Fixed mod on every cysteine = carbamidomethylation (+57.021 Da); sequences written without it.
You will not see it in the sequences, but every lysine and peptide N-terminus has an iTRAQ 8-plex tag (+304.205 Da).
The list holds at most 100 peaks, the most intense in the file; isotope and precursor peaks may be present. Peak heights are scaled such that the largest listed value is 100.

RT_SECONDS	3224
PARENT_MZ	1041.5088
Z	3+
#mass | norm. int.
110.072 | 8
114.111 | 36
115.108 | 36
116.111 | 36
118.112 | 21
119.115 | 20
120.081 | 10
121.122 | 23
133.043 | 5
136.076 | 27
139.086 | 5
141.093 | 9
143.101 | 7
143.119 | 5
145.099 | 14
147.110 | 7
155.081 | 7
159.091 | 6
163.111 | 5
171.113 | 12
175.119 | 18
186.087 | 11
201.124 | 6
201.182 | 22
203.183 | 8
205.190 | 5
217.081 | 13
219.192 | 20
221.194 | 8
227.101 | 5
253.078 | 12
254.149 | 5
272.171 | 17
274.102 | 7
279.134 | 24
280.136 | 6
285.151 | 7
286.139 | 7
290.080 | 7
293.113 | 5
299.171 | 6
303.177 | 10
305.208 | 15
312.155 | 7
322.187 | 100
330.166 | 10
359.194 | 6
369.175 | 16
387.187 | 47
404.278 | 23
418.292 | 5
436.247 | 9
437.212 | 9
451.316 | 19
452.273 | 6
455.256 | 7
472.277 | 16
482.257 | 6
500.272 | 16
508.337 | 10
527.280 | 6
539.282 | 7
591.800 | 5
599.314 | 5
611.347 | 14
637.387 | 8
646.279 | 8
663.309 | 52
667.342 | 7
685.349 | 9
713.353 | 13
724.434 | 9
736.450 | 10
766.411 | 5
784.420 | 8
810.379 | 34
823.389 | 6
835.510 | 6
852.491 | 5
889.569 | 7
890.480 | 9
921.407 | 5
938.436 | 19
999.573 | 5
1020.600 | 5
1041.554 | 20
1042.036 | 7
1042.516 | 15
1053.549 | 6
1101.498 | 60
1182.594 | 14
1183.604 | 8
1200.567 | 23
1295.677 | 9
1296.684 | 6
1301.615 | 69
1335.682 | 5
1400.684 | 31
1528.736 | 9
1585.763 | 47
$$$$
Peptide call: VTQEQYELYCEMGSTFQLCK, 90%
PTMs: only the fixed ones; Elemental formula: C122[13C]14H212N32[15N]2O43S3; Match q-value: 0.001; Protein's organism: Penaeus vannamei; Precursor neutral mass: 3121.505 Da; Stretches of unproven order: T2-Q5, Y9-T15
Annotation:
ion	m/z
reporter ion	114.111
reporter ion	116.111
reporter ion	115.108
imm Y	136.076
b1	404.278
reporter ion	121.122
reporter ion	118.112
reporter ion	119.115
y1	451.316
y2	611.347
b7	1182.594
b8	1295.677
y3	724.434
b5	890.480
b7 13C	1183.604
b6	1053.549
b8 13C	1296.684
y4	852.491
y5	999.573
imm C(cam)	133.043

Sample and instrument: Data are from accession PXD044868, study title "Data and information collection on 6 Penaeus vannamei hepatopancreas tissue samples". In terms of species, the sample is from Penaeus vannamei. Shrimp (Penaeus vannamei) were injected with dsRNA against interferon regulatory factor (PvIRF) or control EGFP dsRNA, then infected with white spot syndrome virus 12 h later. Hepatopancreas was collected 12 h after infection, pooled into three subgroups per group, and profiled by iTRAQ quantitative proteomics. Protease: trypsin. The mass spectrometer was Q Exactive HF.